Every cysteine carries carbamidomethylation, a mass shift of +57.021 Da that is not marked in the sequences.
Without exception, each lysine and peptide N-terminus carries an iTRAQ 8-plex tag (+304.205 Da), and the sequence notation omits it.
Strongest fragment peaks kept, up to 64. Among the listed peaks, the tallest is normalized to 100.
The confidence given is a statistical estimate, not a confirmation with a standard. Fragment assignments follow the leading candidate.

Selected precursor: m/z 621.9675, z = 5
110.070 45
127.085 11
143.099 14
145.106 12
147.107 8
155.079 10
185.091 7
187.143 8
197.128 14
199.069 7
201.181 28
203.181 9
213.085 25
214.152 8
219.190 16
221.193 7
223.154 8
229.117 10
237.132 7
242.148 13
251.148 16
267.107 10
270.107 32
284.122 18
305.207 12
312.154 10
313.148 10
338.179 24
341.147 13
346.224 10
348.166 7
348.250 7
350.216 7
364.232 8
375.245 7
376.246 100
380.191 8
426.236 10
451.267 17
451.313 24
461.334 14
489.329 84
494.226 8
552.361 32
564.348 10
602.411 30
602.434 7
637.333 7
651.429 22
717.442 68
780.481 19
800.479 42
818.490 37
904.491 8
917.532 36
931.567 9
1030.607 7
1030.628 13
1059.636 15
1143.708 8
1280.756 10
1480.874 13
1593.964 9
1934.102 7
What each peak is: 451.313: y1 | 552.361: y2 | 651.429: y3 | 780.481: y4 | 917.532: y5 | 1030.628: y6 | 1143.708: y7 | 1280.756: y8 | 1480.874: y10 | 1593.964: y11 | 1934.102: y15 | 376.246: b1 | 489.329: b2 | 602.411: b3 | 717.442: b4 | 818.490: b5 | 931.567: b6 | 1059.636: b7 | 800.479: b5-H2O | 348.250: a1 | 461.334: a2 | 127.085: int(GP-CO) | 155.079: int(GP) | 185.091: int(PD-CO) | 213.085: int(PD) | 214.152: int(LQ-CO) | 223.154: int(HL-CO) | 229.117: int(LD) | 237.132: int(VH) | 242.148: int(LQ) | 251.148: int(HL) | 267.107: int(HE) | 270.107: int(GPD) | 284.122: int(PDA) | 338.179: int(TVH) | 341.147: int(GPDA) | 350.216: int(VHL) | 364.232: int(HLI) | 380.191: int(IHE) | 451.267: int(LTVH) | 110.070: Imm-H
Peptide call: ALLDTLQLGPDALTVHLIHEVTK
Chance of being right: 99%
Alternative assignments: n/a
Elemental formula: C127[13C]14H237N35[15N]2O40; Monoisotopic mass: 3104.8059 Da; Bond coverage: 18 of 22; Species: Mus musculus; Observed mass: 3104.801 Da; Stretches of unproven order: G9-A12, T14-V15

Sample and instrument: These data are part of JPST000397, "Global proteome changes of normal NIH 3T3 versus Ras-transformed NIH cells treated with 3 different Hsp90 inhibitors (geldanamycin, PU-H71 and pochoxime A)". The sample under study is from Mus musculus. The sample: material: cultured fibroblast cells; time: 24 h treatment; medium: DMEM with 10% fetal bovine serum; mixed in run: normal NIH-3T3 and Ras-transformed NIH-3T3 cells treated with vehicle (DMSO), geldanamycin, PU-H71 or pochoxime A. Cleaved with trypsin. Instrument for these spectra: TripleTOF 5600.